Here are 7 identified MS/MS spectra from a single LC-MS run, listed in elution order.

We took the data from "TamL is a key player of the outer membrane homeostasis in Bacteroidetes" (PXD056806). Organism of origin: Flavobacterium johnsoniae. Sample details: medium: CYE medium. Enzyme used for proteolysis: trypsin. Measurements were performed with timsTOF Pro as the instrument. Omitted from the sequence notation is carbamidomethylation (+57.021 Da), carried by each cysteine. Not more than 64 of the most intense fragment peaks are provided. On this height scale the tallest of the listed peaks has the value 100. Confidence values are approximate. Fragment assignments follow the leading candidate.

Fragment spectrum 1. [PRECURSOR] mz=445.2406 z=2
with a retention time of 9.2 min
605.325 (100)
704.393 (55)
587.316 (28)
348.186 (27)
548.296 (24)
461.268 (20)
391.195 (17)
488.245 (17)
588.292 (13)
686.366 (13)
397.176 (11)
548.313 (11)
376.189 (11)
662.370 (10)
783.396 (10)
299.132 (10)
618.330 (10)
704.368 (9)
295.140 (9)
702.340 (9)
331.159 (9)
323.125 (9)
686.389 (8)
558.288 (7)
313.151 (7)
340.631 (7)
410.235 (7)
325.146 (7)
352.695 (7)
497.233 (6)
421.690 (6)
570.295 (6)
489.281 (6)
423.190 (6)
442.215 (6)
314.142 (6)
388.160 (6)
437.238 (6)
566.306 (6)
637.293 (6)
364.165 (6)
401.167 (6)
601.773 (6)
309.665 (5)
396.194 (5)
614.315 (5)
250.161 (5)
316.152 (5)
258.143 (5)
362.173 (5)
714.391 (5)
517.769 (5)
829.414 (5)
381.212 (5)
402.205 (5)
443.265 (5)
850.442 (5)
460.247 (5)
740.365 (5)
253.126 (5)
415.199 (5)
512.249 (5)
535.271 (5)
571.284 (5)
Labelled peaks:
348.19,y3
461.27,y4
548.30,y5
605.33,y6
704.39,y7
352.70,y7++
331.16,y3-NH3
443.27,y4-H2O
587.32,y6-H2O
588.29,y6-NH3
686.39,y7-H2O
325.15,b4-NH3
258.14,int GSI
Peptide: ANVGSISNK
Certainty: almost certain
Other possibilities: none found
Calculated mass: 888.4665 Da | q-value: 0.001

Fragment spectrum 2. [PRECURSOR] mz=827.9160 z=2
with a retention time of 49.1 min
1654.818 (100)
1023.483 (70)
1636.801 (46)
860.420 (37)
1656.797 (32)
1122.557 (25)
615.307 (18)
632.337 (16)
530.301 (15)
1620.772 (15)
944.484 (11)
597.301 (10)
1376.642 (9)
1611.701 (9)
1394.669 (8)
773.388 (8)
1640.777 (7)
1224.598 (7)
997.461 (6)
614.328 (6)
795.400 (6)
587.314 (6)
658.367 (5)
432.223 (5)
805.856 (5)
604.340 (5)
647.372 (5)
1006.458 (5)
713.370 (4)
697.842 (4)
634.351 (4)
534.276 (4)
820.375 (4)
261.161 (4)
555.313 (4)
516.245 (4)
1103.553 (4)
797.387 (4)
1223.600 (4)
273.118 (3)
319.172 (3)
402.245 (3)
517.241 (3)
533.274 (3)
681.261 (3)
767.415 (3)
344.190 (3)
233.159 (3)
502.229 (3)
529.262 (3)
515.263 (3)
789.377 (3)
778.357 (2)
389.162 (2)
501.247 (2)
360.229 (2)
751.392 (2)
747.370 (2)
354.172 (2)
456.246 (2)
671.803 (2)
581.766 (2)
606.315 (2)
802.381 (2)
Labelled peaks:
402.25,y3
530.30,y4
658.37,y5
773.39,y6
860.42,y7
1023.48,y8
1122.56,y9
1223.60,y10
1394.67,y12
697.84,y12++
261.16,b2
432.22,b4
533.27,b5
632.34,b6
795.40,b7
997.46,b9
1006.46,y8-NH3
1376.64,y12-H2O
515.26,b5-H2O
516.25,b5-NH3
614.33,b6-H2O
615.31,b6-NH3
1654.82,p
273.12,int GNT
Peptide: FLGNTVYSDQQLNR
Certainty: almost certain
Other possibilities: none found
Calculated mass: 1653.8111 Da | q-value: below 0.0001

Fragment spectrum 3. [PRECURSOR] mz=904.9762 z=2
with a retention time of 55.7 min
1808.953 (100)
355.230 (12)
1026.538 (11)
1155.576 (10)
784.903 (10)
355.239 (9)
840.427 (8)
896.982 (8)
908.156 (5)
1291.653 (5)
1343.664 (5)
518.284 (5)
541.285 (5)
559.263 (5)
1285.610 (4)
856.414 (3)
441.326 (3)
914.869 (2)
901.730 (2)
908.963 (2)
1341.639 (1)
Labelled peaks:
518.28,y4
856.41,y7
1026.54,y9
1155.58,y10
1341.64,y12
355.23,b3
1291.65,b12
Peptide: IQLLGEEVASHNEITR
Certainty: highly likely
Other possibilities: none found
Calculated mass: 1807.9428 Da | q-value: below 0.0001 | Protein: O-antigen ligase-related domain-containing protein (Fjoh_0291, A5FN97)

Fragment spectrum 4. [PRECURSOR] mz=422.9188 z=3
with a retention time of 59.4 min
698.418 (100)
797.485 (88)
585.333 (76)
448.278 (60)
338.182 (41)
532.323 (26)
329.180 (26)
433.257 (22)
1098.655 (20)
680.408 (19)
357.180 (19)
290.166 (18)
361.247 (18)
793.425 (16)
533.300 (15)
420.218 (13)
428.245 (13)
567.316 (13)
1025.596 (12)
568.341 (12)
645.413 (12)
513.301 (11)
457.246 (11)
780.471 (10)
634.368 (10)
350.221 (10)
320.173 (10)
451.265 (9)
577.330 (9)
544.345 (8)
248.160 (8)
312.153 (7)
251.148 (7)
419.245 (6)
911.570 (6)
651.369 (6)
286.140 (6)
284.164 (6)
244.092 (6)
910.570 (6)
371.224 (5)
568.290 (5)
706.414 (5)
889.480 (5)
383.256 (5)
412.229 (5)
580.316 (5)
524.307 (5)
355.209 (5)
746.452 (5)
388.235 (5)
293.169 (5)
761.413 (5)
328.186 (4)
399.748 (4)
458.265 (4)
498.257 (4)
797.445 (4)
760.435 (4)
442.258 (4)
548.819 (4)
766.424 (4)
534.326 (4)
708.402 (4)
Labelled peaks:
248.16,y2
361.25,y3
448.28,y4
585.33,y5
293.17,y5++
698.42,y6
797.49,y7
910.57,y8
1025.60,y9
513.30,y9++
548.82,y10++
577.33,y11++
357.18,b4
284.16,y5-H2O++
680.41,y6-H2O
329.18,a4
244.09,int GAD
251.15,int IH
320.17,int IHS-H2O
328.19,int DIV
338.18,int IHS
451.27,int IHSL
911.57,y8 isotope
Peptide: LGADIVIHSLTK
Certainty: almost certain
Other possibilities: none found
Calculated mass: 1265.7343 Da | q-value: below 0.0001

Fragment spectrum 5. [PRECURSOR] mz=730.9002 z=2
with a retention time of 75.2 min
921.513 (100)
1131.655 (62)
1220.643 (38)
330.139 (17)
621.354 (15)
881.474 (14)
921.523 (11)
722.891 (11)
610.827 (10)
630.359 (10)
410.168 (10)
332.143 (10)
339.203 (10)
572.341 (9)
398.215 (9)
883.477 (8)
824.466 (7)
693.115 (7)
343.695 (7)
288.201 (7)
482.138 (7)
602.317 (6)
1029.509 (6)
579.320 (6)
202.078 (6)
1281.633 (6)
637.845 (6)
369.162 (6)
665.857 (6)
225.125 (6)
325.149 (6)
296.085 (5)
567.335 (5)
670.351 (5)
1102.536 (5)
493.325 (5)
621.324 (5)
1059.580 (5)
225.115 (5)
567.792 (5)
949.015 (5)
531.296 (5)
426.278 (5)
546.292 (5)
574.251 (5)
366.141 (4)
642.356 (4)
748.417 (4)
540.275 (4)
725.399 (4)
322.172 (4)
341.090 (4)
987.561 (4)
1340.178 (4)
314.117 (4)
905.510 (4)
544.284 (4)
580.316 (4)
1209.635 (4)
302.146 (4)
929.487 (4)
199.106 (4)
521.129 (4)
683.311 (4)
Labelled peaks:
339.20,y6++
824.47,y7
921.52,y8
1131.66,y10
630.36,y11++
330.14,b3
540.28,b5
410.17,b4-NH3
302.15,a3
Peptide: SNQPIPFANVVFK
Certainty: highly likely
Other possibilities: none found
Calculated mass: 1459.7823 Da | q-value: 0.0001

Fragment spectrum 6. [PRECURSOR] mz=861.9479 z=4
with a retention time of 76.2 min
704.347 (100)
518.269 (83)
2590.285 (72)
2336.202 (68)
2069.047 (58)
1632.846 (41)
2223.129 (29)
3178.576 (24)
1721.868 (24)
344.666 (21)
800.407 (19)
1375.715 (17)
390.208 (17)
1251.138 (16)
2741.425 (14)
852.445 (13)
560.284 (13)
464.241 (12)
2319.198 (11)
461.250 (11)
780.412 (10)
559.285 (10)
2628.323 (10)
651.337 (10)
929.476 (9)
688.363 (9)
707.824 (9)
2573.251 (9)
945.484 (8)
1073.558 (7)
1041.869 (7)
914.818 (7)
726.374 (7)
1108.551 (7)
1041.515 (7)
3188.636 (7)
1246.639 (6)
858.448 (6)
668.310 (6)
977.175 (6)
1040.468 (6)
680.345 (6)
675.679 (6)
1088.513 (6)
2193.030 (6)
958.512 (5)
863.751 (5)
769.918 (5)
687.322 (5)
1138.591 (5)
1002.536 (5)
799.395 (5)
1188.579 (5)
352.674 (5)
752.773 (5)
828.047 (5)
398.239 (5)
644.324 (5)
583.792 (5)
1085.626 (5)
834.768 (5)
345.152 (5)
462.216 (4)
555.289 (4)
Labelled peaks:
390.21,y3
461.25,y4
518.27,y5
704.35,y6
352.67,y6++
945.48,y8
1108.55,y9
1375.72,y12
688.36,y12++
858.45,b7
2628.32,b23
2741.43,b24
687.32,y6-NH3
800.41,y7-NH3
464.24,y8-H2O++
1041.52,b9-NH3
799.40,b14-H2O++
2319.20,b21-H2O
559.29,int PGLYQ
Peptide: ELMKDQLVTNQDEALKNVPGLYQLWGATNR
Certainty: highly likely
Other possibilities: none found
Calculated mass: 3443.7507 Da | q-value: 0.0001 | Protein: Iron complex outermembrane recepter protein (SAMN05444388_11291, A0A1M5TY00)

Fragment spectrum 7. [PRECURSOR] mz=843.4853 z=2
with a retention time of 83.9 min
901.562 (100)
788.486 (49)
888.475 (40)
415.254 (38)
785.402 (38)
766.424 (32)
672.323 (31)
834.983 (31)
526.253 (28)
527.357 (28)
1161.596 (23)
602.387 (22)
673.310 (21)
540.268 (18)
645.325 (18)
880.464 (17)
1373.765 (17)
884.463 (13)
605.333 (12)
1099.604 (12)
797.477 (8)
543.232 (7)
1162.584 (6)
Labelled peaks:
602.39,y5
788.49,y7
901.56,y8
672.32,b6
785.40,b7
540.27,b5-H2O
880.46,b8-H2O
834.98,p-NH3++
Peptide: LSIEDNILSVLQLTK
Certainty: highly likely
Other possibilities: none found
Calculated mass: 1684.9611 Da | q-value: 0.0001